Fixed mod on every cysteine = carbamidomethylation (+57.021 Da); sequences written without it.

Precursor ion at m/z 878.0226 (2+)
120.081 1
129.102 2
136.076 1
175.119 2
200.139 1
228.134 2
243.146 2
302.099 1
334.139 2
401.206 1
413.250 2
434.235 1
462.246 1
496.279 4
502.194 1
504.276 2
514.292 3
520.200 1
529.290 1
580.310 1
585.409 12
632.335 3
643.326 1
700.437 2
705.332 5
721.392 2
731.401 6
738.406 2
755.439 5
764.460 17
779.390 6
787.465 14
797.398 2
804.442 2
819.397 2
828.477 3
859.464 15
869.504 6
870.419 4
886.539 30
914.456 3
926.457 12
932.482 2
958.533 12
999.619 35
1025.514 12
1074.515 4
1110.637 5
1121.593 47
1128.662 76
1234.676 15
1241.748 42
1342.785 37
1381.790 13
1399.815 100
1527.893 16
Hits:
1. INKGTIEIVSDVIVVR	0.99
Explained intensity: 70%; Bonds covered: 11 of 15; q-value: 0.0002; Protein: 60S acidic ribosomal protein P0 (PPAR00522_LOCUS22097, A0A7S0YXH1); Neutral mass: 1754.031 Da; Residues the ladder does not order: I1-N2, V12-V15
Peaks accounted for: 175.119 y1; 200.139 a2; 228.134 b2; 243.146 internal-NK; 401.206 internal-GTIE; 413.250 b4; 496.279 b5-H2O; 514.292 b5; 585.409 y5; 700.437 y6; 738.406 b7-H2O; 764.460 y14++; 787.465 y7; 869.504 b8; 886.539 y8; 999.619 y9; 1110.637 y10-H2O; 1128.662 y10; 1241.748 y11; 1342.785 y12; 1381.790 y13-H2O; 1399.815 y13; 1527.893 y14

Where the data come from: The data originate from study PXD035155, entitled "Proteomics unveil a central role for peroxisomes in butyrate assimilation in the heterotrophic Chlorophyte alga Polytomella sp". Sample source (organism): Polytomella sp. SAG 198.80. Digestion protease: trypsin. Instrument used: Q Exactive HF.